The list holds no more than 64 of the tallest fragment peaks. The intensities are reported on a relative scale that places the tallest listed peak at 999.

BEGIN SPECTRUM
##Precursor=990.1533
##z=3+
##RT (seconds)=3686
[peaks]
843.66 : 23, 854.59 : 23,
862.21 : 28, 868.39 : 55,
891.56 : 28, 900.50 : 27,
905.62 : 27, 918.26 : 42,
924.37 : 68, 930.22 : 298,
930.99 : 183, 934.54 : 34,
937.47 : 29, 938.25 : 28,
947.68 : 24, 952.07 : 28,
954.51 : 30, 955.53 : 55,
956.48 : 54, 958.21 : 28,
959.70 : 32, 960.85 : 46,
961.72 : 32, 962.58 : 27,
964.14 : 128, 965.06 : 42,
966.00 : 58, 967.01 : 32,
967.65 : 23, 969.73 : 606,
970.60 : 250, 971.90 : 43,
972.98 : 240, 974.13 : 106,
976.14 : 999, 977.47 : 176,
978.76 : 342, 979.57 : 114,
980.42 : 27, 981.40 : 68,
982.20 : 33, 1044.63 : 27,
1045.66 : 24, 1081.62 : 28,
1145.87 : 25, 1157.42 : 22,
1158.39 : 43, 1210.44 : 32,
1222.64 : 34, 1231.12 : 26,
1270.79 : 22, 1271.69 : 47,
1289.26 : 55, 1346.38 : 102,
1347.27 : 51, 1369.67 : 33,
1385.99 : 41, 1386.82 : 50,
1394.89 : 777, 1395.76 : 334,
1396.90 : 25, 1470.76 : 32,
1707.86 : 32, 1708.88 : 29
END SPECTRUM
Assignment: (carb)-HPNGTQETILLNHTFNETQIEWFR (85%); else another sequence or form (15%)
PTMs: carbamylation on the N-terminus
Calculated monoisotopic mass: 2967.4264 Da
Matched intensity: 22%
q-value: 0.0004
Species: Mus musculus
Order not fixed by the main ion series: G4-E7, T8-H13, N16-E21, W22-R24
What each peak is:
1394.89  y(23)++
930.22  y(23)+++
1346.38  y(22)++
1289.26  y(21)++
1222.64  y(9)
1369.67  y(10)
1470.76  y(11)
1081.62  y(17)++
1231.12  b(21)++

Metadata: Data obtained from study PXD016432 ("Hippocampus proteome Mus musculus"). Species sampled: Mus musculus. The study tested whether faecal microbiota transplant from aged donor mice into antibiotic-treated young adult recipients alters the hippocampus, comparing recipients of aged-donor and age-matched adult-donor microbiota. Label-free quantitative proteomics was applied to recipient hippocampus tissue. The peptides come from proteins digested with trypsin. Mass spectrometer Orbitrap Fusion ETD, fragmentation CID. Expect fragment mass errors of up to 0.5 m/z.